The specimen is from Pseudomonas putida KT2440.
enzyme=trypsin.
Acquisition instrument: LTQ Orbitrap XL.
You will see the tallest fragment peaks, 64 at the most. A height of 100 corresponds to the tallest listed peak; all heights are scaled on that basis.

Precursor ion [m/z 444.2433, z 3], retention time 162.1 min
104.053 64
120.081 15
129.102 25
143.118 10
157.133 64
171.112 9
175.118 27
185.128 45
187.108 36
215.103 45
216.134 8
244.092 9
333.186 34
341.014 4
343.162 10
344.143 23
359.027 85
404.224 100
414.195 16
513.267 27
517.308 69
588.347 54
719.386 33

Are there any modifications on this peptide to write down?
None to report.

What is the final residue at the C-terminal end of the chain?
Arginine, i.e. R.

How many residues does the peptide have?
Its length is 14 residues.

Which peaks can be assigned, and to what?
175.118 (y_1 +R), 333.186 (y_3 +SA), 404.224 (y_4 +A), 517.308 (y_5 +L), 588.347 (y_6 +A), 719.386 (y_7 +M), 171.112 (b_2 +VA), 513.267 (b_6), 143.118 (a_2), 157.133 (int. AL-CO), 185.128 (int. AL), 187.108 (int. VD-CO), 215.103 (int. VD), 244.092 (int. DGA), 343.162 (int. AVDG), 104.053 (Imm-M)

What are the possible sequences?
1) VAVDGAVMALASAR - 0.99

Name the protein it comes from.
Metallopeptidase (PP_2238, Q88KQ2), residues 148 to 161.

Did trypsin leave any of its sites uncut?
No missed sites.

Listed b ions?
b2 and b6.

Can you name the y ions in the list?
y1, y3, y4, y5, y6 and y7.